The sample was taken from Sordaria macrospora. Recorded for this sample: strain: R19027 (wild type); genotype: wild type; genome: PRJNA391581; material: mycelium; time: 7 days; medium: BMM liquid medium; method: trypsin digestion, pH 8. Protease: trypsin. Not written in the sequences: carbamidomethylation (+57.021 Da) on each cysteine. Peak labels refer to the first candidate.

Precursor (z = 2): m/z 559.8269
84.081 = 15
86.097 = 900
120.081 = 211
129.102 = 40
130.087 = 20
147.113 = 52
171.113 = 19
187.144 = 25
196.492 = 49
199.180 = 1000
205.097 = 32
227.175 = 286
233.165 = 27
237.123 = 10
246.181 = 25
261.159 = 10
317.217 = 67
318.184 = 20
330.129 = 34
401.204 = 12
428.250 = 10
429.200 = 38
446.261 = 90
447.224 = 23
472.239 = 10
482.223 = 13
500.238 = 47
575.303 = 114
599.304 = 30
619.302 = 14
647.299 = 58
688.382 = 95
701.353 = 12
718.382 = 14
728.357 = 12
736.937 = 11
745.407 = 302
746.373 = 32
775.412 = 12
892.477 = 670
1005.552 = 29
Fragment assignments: 147.11 y1 +K; 246.18 y2 +V; 317.22 y3 +A; 446.26 y4 +E; 575.30 y5 +E; 688.38 y6 +I; 745.41 y7 +G; 892.48 y8 +F; 1005.55 y9 +I; 227.18 b2 +LI; 129.10 y1-18; 130.09 y1-17; 428.25 y4-18; 199.18 a2; 171.11 internal GI; 205.10 internal FG; 233.17 internal IF-28; 261.16 internal IF; 318.18 internal IFG; 330.13 internal EEA; 429.20 internal GIEE; 447.22 internal FGIE; 84.08 imm K-17; 86.10 imm L/I; 120.08 imm F
Proposed sequence: LIFGIEEAVK 99%
Mods: none
Monoisotopic mass: 1117.6383 Da
Intensity explained: 92%
Bonds covered: 9 of 9
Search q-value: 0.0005
Protein: GTP cyclohydrolase II (SMACR_07018, A0A8S8ZCW7)
Location: 354-363
Species: Sordaria macrospora